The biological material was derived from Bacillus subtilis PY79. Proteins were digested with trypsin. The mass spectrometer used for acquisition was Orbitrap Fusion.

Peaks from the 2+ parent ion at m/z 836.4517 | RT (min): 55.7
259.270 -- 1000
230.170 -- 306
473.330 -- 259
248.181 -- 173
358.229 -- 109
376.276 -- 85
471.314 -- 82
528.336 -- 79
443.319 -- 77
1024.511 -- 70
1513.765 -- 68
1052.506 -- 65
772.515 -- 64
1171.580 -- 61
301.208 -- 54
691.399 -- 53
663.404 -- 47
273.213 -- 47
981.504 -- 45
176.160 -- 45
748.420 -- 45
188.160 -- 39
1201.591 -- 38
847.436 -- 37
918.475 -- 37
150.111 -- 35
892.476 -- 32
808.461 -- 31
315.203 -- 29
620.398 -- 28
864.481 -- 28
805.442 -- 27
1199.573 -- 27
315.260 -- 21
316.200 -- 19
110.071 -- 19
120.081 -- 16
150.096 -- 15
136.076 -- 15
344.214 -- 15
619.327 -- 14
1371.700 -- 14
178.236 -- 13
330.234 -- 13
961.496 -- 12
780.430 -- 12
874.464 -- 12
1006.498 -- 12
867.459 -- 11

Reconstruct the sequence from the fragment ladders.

The precursor is at m/z 836.4517, its charge is 2+, and its neutral mass is 1670.889 Da.

y ions in order from the C-terminus, measured from water plus a proton (19.018):
y1 376.276: +357.258 = K(+229.16)
y2 473.330: +97.054 = P
y3 620.398: +147.068 = F
y4 780.430: +160.032 = C(+57.02)
y5 867.459: +87.029 = S
y ion 981.504: +114.045 = a mass that would fit N, or G + G
y ion 1201.591: +220.087 = a gap that fits G + Y (order open)
y ion 1371.700: +170.109 = a gap that fits A + V, or G + L/I (order open)
Last y ion to whole peptide (MH+): 300.20 = A with the terminal +229.16

b series from the N-terminal end, starting value H+ (1.007):
b1 301.208: +300.201 = A with the terminal +229.16
b2 358.229: +57.021 = G
b3 471.314: +113.085 = L/I
b4 528.336: +57.022 = G
b5 691.399: +163.063 = Y
b6 748.420: +57.021 = G
b7 805.442: +57.022 = G
b8 892.476: +87.034 = S
b9 1052.506: +160.030 = C(+57.02)
b10 1199.573: +147.067 = F
From the end of the b ladder to the whole peptide (MH+, less water): 454.31 = a gap that fits K(+229.16) + P (order open)

The peptide matched here is (tmt)-AGIGYGGSC(cam)FPK(tmt); its mass is calculated as 1670.886 Da. These steps cannot tell L from I.

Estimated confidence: very strong, 99%
Explained peaks: 120.08 imm(F), 136.08 imm(Y), 230.17 intact tag, 273.21 a1, 301.21 b1, 330.23 a2, 358.23 b2, 376.28 y1, 443.32 a3, 471.31 b3, 473.33 y2, 528.34 b4, 620.40 y3, 663.40 a5, 691.40 b5, 748.42 b6, 780.43 y4, 805.44 b7, 864.48 a8, 867.46 y5, 874.46 b8-18, 892.48 b8, 981.50 y7, 1024.51 a9, 1052.51 b9, 1171.58 a10, 1199.57 b10, 1201.59 y9, 1371.70 y11